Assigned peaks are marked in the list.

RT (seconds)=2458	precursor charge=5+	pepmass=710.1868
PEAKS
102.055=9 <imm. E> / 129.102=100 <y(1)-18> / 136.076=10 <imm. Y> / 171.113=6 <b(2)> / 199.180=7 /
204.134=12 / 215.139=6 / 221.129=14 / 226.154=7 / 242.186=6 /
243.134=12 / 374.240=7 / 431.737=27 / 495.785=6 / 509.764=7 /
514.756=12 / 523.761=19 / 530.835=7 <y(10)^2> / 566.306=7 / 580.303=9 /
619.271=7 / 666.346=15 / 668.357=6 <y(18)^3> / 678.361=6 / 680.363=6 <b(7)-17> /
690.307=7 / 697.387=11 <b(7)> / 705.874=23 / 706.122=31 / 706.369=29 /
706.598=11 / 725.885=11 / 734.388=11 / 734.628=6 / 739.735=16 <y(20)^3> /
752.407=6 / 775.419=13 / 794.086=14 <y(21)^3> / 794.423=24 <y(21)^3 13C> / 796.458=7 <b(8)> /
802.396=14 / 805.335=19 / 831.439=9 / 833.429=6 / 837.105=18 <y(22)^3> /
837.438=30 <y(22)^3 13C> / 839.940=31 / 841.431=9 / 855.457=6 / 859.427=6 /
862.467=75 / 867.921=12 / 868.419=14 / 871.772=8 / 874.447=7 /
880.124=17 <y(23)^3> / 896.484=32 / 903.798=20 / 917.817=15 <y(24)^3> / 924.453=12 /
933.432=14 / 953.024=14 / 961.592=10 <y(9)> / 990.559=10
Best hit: VALLENGVLEEYTIEREGEDNIVGGIFKGRVK (90%)
Modifications: none
Calculated mass: 3545.8730 Da
Precursor error: +6.9 ppm
Share of listed intensity explained: 32%
Bond coverage: 10 of 31
Species: Akkermansia muciniphila
Measured neutral mass: 3545.898 Da
Residues the ladder does not order: V1-A2, L3-G7, T13-I14, E15-I22, G24-K32
Likely interfering peptide: KPDYDADKLIEVSEMLKPVYEGLGK [z=4] - y(2) 204.134, b(2) 226.154, y(4) 374.240, b(5) 619.271, y(6) 666.346, b(6) 690.307, b(7) 805.335, y(8) 862.467, b(8) 933.432, y(9) 990.559

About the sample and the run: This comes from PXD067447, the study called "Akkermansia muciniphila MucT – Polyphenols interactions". Origin (species): Akkermansia muciniphila ATCC BAA-835. Digest: trypsin. Fragmentation: HCD; instrument: Orbitrap Exploris 480.